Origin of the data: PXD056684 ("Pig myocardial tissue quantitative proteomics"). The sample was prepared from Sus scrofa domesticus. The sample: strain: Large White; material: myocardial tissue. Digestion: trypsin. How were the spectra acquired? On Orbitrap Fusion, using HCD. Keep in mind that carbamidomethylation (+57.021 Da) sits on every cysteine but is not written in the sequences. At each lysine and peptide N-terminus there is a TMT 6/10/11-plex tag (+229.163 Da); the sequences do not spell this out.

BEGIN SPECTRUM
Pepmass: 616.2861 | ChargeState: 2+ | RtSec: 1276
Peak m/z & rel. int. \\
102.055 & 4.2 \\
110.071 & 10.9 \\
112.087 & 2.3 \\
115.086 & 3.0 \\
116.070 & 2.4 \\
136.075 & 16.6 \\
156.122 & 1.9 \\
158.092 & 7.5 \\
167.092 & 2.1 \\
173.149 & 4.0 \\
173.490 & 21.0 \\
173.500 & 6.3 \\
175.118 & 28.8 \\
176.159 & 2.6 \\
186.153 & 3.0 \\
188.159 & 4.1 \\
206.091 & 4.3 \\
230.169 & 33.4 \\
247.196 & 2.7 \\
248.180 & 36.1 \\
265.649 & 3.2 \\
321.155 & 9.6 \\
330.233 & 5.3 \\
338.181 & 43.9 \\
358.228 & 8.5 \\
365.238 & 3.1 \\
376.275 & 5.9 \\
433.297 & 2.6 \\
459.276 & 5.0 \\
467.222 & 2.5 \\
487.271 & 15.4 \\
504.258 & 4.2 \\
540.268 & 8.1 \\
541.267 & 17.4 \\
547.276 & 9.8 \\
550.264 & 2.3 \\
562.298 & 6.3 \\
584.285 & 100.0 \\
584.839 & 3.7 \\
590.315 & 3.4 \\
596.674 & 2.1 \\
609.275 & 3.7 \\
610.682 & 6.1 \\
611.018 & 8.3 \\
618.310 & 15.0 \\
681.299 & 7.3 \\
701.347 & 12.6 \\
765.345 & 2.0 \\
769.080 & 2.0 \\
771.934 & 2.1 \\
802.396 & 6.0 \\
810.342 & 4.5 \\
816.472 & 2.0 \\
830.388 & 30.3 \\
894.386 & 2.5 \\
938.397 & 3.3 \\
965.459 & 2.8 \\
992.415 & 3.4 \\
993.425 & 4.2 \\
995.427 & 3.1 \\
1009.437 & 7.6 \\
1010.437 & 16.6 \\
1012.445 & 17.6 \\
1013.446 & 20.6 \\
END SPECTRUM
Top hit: QEMM(+15.99)EYR, probable, 95%; QEM(+15.99)MEYR, unlikely, 5%
Formula: C48[13C]4H83N12[15N]O17S2
Error: +0.1 ppm
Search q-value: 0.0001
Neutral mass: 1230.558 Da
Peak assignments (first sequence): 584.285: prec-CH4SO 2+; 338.181: y(2); 230.169: cleaved tag; 830.388: b(5)-CH4SO; 175.118: y(1); 136.075: imm Y; 487.271: b(2); 618.310: b(3); 701.347: b(4)-CH4SO; 321.155: y(2)-NH3; 358.228: b(1); 158.092: y(1)-NH3; 681.299: y(5)-CH4SO; 330.233: a(1); 459.276: a(2); 810.342: y(6)-CH4SO; 102.055: imm E; 590.315: a(3); 894.386: b(5); 467.222: y(3); 550.264: y(4)-CH4SO; 112.087: imm R-NH3; 765.345: b(4)